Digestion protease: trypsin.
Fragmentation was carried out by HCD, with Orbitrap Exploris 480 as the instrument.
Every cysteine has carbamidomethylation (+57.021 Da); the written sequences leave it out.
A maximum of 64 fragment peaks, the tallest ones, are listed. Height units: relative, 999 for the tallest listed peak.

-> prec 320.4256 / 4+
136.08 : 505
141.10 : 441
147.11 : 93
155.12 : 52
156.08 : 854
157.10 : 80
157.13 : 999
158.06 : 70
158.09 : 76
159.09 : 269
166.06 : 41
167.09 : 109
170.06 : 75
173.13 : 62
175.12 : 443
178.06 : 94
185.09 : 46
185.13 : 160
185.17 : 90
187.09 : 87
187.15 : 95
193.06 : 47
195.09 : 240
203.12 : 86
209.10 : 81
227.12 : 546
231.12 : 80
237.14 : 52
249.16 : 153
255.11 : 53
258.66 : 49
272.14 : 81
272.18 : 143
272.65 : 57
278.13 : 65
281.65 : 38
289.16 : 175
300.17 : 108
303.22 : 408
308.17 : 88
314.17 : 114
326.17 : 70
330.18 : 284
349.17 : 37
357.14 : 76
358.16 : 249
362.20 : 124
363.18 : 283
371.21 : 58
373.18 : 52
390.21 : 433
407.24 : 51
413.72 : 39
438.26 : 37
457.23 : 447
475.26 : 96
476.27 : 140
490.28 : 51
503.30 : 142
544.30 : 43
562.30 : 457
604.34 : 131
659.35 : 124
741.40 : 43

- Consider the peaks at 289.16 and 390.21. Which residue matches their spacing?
  Spacing 101.05 -> threonine (T), residue mass 101.05.

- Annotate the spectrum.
  * 175.12 = y1
* 289.16 = y2
* 390.21 = y3
* 503.30 = y4
* 604.34 = y5
* 741.40 = y6
* 371.21 = y6++
* 158.09 = y1-NH3
* 272.14 = y2-NH3
* 373.18 = y3-NH3
* 362.20 = y6-H2O++

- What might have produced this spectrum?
  MGHIVHTLTNR
Assignment confidence: high
Lower-ranked matches: -

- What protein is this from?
  1,4-alpha-glucan branching enzyme (A0A8R2GAR6), residues 442 to 452.